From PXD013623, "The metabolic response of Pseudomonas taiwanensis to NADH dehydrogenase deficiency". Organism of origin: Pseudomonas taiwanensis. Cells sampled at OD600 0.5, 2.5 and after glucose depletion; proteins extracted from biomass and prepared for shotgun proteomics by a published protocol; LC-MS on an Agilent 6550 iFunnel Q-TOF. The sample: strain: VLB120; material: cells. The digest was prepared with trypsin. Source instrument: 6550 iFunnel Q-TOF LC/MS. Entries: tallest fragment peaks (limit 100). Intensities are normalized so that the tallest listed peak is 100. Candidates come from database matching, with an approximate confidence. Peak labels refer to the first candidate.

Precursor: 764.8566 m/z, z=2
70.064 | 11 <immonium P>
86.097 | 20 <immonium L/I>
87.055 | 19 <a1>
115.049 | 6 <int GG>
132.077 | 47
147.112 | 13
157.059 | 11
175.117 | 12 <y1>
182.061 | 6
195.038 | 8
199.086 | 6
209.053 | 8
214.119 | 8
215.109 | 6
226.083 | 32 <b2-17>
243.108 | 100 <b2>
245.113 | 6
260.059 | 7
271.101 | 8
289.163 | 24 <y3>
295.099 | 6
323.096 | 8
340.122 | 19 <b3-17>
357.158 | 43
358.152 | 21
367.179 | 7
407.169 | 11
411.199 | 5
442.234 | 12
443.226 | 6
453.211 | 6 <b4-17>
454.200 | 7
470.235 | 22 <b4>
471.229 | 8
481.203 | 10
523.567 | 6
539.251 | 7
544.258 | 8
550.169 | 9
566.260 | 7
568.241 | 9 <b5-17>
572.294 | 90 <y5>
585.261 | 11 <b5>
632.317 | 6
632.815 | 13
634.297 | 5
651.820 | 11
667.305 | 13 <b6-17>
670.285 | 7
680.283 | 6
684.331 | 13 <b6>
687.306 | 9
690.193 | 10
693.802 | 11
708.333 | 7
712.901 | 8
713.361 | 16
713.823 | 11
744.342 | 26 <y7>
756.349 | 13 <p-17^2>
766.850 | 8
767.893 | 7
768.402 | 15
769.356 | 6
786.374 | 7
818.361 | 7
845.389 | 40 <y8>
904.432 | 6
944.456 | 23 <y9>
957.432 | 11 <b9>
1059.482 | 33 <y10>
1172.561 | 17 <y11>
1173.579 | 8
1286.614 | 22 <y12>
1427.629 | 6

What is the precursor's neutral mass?
First m/z − 1.00728, then × 2: 1527.699 Da.

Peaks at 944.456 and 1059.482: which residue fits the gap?
The gap equals 115.026 and corresponds to aspartate (D), which has a residue mass of 115.027.

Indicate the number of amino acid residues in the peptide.
It has 14 residues.

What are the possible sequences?
NQNLDVTGDPWGGR
How sure: 99%

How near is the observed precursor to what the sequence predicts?
The theoretical value, m/z 764.8606, yields a relative error of -5.2 ppm.

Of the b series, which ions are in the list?
b2, b4, b5, b6 and b9.

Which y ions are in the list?
y1, y3, y5, y7, y8, y9, y10, y11 and y12.

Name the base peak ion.
You are looking at b2 at m/z 243.108, which corresponds to the first 2 residues (NQ), charge 1+.